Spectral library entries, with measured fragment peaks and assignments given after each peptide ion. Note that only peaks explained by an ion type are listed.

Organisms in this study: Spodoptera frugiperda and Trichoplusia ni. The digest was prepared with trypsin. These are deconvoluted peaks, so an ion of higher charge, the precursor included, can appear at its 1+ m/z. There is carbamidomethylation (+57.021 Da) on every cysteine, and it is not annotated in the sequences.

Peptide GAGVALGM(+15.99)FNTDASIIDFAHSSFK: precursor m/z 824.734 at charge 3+
110.0718 25 immonium H
120.0810 54 immonium F
129.0660 20 b(2)
129.1024 100 y(1)-H2O
147.1130 37 y(1)
186.0875 60 b(3)
228.1340 21 internal AGV
257.1612 65 a(4)
285.1562 27 b(4)
328.1980 51 a(5)
356.1935 22 b(5)
468.2458 33 y(4)
605.3037 56 y(5)
676.3410 32 y(6)
938.4381 74 y(8)
1051.5214 85 y(9)
1164.6121 26 y(10)
1251.6454 24 y(11)
1322.6821 27 y(12)
Estimated probability: 99%

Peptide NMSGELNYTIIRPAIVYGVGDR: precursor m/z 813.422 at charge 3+
175.1191 21 y(1)
218.0959 27 a(2)
229.0641 8 b(2)-NH3
246.0900 18 b(2)
333.1228 4 b(3)
1046.5623 14 y(10)
1315.7480 5 y(12)
1428.8333 8 y(13)
1529.8842 17 y(14)
1692.9432 17 y(15)
1789.9666 4 y(16)-NH3
1806.9847 33 y(16)
1920.0699 33 y(17)
2049.1101 8 y(18)
2106.1335 46 y(19)
2175.1531 10 y(20)-H2O
2193.1663 100 y(20)
Estimated probability: 99%

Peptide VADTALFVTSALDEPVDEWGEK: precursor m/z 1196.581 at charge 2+
120.0809 13 immonium F
147.1128 12 y(1)
173.0924 11 internal TA
217.0810 9 internal DT
270.1086 23 internal ADT-H2O
286.1400 16 b(3)
286.1762 28 internal TAL
288.1190 24 internal ADT
312.1547 20 internal PVD
332.1963 9 internal ALF
333.1750 24 y(3)
359.1561 27 internal ADTA
387.1877 11 b(4)
401.2049 11 internal DTAL
440.2151 10 b(5)-H2O
441.1984 20 internal DEPV
458.2264 31 b(5)
519.2566 56 y(4)
553.3010 10 b(6)-H2O
571.3088 19 b(6)
648.2972 40 y(5)
700.3677 15 b(7)-H2O
718.3764 26 b(7)
763.3258 38 y(6)
959.4465 100 y(8)
1070.4799 19 y(9)-H2O
1088.4880 35 y(9)
1203.5109 30 y(10)
1316.6035 22 y(11)
1387.6448 19 y(12)
1474.6730 23 y(13)
1575.7177 34 y(14)
1674.7900 16 y(15)
Estimated probability: 99%

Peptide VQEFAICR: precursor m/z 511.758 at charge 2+
120.0811 46 immonium F
158.0926 7 y(1)-NH3
175.1191 41 y(1)
211.1078 26 b(2)-NH3
228.1344 39 b(2)
240.0979 6 internal QE-H2O
258.1087 9 internal QE
318.1230 22 y(2)-NH3
335.1498 18 y(2)
348.1552 8 internal EFA
357.1772 7 b(3)
431.2070 7 y(3)-NH3
448.2338 20 y(3)
519.2711 31 y(4)
666.3430 54 y(5)
795.3813 100 y(6)
905.4274 29 y(7)-H2O
906.4131 24 y(7)-NH3
923.4405 10 y(7)
Estimated probability: 99%